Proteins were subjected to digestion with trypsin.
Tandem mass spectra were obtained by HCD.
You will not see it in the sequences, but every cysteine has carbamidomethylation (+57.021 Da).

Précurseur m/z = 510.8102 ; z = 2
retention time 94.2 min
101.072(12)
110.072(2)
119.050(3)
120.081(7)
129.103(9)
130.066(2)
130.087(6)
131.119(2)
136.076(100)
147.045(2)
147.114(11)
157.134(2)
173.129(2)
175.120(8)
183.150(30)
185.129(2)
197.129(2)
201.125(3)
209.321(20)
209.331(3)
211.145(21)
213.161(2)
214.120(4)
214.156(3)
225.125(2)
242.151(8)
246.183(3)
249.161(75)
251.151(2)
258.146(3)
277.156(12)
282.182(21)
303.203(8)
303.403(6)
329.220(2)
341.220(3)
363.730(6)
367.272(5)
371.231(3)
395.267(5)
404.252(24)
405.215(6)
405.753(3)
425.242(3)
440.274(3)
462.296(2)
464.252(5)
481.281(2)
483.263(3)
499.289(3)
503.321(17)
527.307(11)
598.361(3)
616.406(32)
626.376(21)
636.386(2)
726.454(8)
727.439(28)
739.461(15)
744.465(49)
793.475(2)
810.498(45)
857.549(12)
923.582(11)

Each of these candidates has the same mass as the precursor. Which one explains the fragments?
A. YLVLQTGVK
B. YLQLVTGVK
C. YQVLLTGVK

B
b and y ions matched in the spectrum: 7 for A, 10 for B and 5 for C.

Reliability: 99%
Identified fragments: 136.076 imm. Y; 249.161 a2; 744.465 y7; 616.406 y6; 727.439 y7-NH3; 404.252 y4; 503.321 y5; 101.072 imm. Q; 857.549 y8; 277.156 b2; 147.114 y1; 129.103 y1-H2O; 242.151 LQ internal; 726.454 y7-H2O; 303.203 y3; 405.215 b3; 130.087 y1-NH3; 363.730 y7-H2O++; 341.220 QLV internal; 258.146 VTG internal; 246.183 y2; 214.156 LQ-CO internal; 201.125 VT internal; 371.231 LVTG internal; 213.161 LV internal; 173.129 VT-CO internal